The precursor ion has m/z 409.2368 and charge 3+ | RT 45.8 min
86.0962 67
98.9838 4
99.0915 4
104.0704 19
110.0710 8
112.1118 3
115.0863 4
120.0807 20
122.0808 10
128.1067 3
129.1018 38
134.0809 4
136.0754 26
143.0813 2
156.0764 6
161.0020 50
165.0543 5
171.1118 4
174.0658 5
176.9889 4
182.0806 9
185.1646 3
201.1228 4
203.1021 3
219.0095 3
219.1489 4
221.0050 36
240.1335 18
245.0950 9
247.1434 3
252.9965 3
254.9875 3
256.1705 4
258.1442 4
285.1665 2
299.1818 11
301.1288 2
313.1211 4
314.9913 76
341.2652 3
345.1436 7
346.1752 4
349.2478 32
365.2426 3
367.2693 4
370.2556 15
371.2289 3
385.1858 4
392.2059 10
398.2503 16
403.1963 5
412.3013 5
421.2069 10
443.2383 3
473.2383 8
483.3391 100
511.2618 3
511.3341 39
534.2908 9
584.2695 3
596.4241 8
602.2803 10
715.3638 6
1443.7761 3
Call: AARVIIEKYY
Probability: 99%
Modified residues: none; Mass error: +1.6 ppm; Explained intensity: 44%; Backbone bonds with an ion: 8 of 9; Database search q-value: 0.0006; Species: Homo sapiens; Residues the ladder does not order: none
Labelled peaks:
86.0962 67 immonium L/I
98.9838 4 unassigned
99.0915 4 unassigned
104.0704 19 unassigned
110.0710 8 unassigned
112.1118 3 unassigned
115.0863 4 a2
120.0807 20 unassigned
122.0808 10 unassigned
128.1067 3 unassigned
129.1018 38 unassigned
134.0809 4 unassigned
136.0754 26 immonium Y
143.0813 2 b2
156.0764 6 unassigned
161.0020 50 unassigned
165.0543 5 unassigned
171.1118 4 unassigned
174.0658 5 unassigned
176.9889 4 unassigned
182.0806 9 y1
185.1646 3 unassigned
201.1228 4 unassigned
203.1021 3 unassigned
219.0095 3 unassigned
219.1489 4 unassigned
221.0050 36 unassigned
240.1335 18 unassigned
245.0950 9 unassigned
247.1434 3 unassigned
252.9965 3 unassigned
254.9875 3 unassigned
256.1705 4 b5++
258.1442 4 unassigned
285.1665 2 unassigned
299.1818 11 b3
301.1288 2 unassigned
313.1211 4 unassigned
314.9913 76 unassigned
341.2652 3 unassigned
345.1436 7 y2
346.1752 4 unassigned
349.2478 32 unassigned
365.2426 3 unassigned
367.2693 4 unassigned
370.2556 15 a4
371.2289 3 internal-IEK
385.1858 4 unassigned
392.2059 10 unassigned
398.2503 16 b4
403.1963 5 internal-EKY-H2O
412.3013 5 unassigned
421.2069 10 internal-EKY
443.2383 3 unassigned
473.2383 8 y3
483.3391 100 a5
511.2618 3 unassigned
511.3341 39 b5
534.2908 9 internal-IEKY
584.2695 3 y4-H2O
596.4241 8 unassigned
602.2803 10 y4
715.3638 6 y5
1443.7761 3 unassigned

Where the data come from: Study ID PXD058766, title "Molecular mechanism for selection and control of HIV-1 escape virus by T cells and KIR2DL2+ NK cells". The study's record names Homo sapiens and Human immunodeficiency virus 1. Conditions of this sample: strain: CD4.221-C*12:02; material: B lymphoblastoid cells; treatment: HIV-1 NL4-3 infection; genotype: virus wild type; time: 3 days post infection; extract: HLA class I peptides (W6/32 immunoprecipitation); fraction: odd fraction pool. Peptides analyzed as is, no protease digest. The instrument used was Q Exactive HF.